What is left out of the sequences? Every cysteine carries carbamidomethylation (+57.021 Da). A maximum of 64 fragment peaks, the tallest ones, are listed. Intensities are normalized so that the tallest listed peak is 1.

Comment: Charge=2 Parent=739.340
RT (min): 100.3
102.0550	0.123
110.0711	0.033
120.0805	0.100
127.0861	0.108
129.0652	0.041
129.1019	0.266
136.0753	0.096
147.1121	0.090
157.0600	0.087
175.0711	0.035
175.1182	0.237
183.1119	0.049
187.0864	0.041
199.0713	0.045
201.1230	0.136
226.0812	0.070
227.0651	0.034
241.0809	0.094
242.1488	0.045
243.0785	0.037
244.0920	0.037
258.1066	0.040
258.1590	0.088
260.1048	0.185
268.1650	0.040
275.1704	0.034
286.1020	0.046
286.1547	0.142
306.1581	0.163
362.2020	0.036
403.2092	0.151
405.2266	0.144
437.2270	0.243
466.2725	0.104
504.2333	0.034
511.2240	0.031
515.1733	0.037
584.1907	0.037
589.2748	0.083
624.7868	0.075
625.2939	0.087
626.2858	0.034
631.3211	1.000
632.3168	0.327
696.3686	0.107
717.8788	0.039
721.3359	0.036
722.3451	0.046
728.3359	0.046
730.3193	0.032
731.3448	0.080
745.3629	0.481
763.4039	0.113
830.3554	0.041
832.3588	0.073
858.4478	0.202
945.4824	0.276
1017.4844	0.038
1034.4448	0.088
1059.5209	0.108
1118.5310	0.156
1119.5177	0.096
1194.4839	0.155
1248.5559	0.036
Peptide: SSENNSLNPEVMR via the M+1 peak - high
Modifications: none
Elemental formula: C58H97N19O24S
Share of listed intensity explained: 46%
Backbone bonds with an ion: 9 of 12
Protein's organism: Homo sapiens
Precursor neutral mass: 1476.665 Da (M+1 peak)
Residues whose order the peaks leave open: E3-N4, P9-E10
Fragment assignments: 102.0550 [immonium E], 157.0600 [b2-H2O], 175.0711 [b2], 175.1182 [y1], 183.1119 [SL-H2O internal], 201.1230 [SL internal], 226.0812 [EN-H2O internal], 244.0920 [EN internal], 286.1020 [b3-H2O], 306.1581 [y2], 405.2266 [y3], 515.1733 [b5-NH3], 631.3211 [y5], 728.3359 [y6-NH3], 730.3193 [precursor-NH3++], 745.3629 [y6], 858.4478 [y7], 945.4824 [y8], 1059.5209 [y9]
Apparently also in the isolation window: VWCTTNEGEPMR (2+, m/z 740.32): 286.1547 [b2], 403.2092 [y3], 589.2748 [y5], 832.3588 [y7], 1194.4839 [y10]

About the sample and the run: Taxonomy: Homo sapiens. Recorded for this sample: material: glioblastoma cell line cells. Precursor fragmentation: HCD.